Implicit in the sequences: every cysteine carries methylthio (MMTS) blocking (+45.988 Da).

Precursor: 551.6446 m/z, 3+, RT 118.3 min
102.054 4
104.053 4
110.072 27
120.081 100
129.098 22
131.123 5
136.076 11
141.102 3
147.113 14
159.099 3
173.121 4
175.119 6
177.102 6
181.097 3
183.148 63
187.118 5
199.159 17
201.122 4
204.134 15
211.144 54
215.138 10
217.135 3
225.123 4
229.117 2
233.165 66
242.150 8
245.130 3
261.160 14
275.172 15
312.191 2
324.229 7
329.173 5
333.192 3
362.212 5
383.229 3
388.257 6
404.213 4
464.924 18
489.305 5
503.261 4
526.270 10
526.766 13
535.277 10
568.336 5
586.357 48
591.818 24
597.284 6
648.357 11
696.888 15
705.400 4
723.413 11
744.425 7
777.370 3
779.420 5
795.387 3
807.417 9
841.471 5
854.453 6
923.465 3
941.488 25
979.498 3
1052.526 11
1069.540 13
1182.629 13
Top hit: LFPLIQSMHPTLAGK
Probability correct: 0.99
Elemental formula: C77H125N19O19S | Theoretical neutral mass: 1651.9120 Da | Cleavages seen: 13 of 14 | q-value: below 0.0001 | Stretches of unproven order: L1-F2
Explained peaks: y_1 = 147.113, y_2 = 204.134, y_3 = 275.172, y_4 = 388.257, y_5 = 489.305, y_6 = 586.357, y_7 = 723.413, y_7^2+ = 362.212, y_8 = 854.453, y_9 = 941.488, y_10 = 1069.540, y_10^2+ = 535.277, y_11 = 1182.629, y_11^2+ = 591.818, y_12^2+ = 648.357, y_13^2+ = 696.888, y_13^3+ = 464.924, b_2 = 261.160, y_7-18 = 705.400, y_10-17 = 1052.526, y_10-18^2+ = 526.270, y_10-17^2+ = 526.766, a_2 = 233.165, internal PL-28 = 183.148, internal PL = 211.144, internal TL = 215.138, internal FP-28 = 217.135, internal IQ = 242.150, internal FP = 245.130, internal PTL = 312.191, internal PLI = 324.229, internal PTLA = 383.229, immonium M = 104.053, immonium H = 110.072, immonium F = 120.081

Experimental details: The analysed material came from Gallus gallus. The digesting enzyme was trypsin. Measurements were performed with Q Exactive as the instrument.